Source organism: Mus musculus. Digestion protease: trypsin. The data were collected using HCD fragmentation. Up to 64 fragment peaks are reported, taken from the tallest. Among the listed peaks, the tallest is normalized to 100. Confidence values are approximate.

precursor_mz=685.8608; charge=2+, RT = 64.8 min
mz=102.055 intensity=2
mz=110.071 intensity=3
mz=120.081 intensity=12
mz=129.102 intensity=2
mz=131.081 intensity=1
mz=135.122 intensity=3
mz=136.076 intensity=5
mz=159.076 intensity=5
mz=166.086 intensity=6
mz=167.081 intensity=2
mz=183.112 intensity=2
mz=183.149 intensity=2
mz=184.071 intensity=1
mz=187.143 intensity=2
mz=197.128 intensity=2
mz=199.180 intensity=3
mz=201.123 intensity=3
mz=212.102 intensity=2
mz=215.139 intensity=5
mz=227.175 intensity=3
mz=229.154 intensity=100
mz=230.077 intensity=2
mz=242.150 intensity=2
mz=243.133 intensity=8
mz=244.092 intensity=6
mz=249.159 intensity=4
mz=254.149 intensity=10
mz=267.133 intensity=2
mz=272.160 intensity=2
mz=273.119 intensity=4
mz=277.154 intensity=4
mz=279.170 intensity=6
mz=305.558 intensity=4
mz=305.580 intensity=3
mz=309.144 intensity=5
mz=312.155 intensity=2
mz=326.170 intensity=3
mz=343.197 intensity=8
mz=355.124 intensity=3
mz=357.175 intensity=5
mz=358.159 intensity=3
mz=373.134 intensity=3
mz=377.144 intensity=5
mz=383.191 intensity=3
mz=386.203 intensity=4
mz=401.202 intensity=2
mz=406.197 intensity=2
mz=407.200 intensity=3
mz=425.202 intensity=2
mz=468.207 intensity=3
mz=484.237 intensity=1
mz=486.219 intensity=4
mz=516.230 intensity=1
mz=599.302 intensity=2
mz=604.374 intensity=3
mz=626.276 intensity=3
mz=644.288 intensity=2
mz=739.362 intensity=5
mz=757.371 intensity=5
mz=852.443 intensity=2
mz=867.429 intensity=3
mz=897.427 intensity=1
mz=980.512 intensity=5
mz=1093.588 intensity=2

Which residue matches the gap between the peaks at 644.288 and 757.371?
The separation is 113.083, consistent with leucine or isoleucine (L/I) at residue mass 113.084.

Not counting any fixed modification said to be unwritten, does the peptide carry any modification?
No reportable modification.

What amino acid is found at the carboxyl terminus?
That is leucine or isoleucine (L/I).

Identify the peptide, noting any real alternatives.
GTLEDQIISANPL (confidence 0.99)

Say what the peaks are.
102.06 -> immonium E | 131.08 -> a2 | 159.08 -> b2 | 183.11 -> internal-IS-H2O | 187.14 -> internal-TL-CO | 197.13 -> internal-TL-H2O | 199.18 -> internal-II-CO | 201.12 -> internal-IS | 212.10 -> internal-NP | 215.14 -> internal-TL | 227.18 -> internal-II | 229.15 -> y2 | 242.15 -> internal-QI | 243.13 -> internal-LE | 244.09 -> internal-DQ | 254.15 -> b3-H2O | 272.16 -> b3 | 273.12 -> internal-SAN | 326.17 -> y3-NH3 | 343.20 -> y3 | 355.12 -> internal-EDQ-H2O | 357.18 -> internal-DQI | 358.16 -> internal-LED | 373.13 -> internal-EDQ | 383.19 -> b4-H2O | 386.20 -> internal-ISAN | 401.20 -> b4 | 484.24 -> y5-NH3 | 486.22 -> internal-LEDQ | 516.23 -> b5 | 626.28 -> b6-H2O | 644.29 -> b6 | 739.36 -> b7-H2O | 757.37 -> b7 | 852.44 -> b8-H2O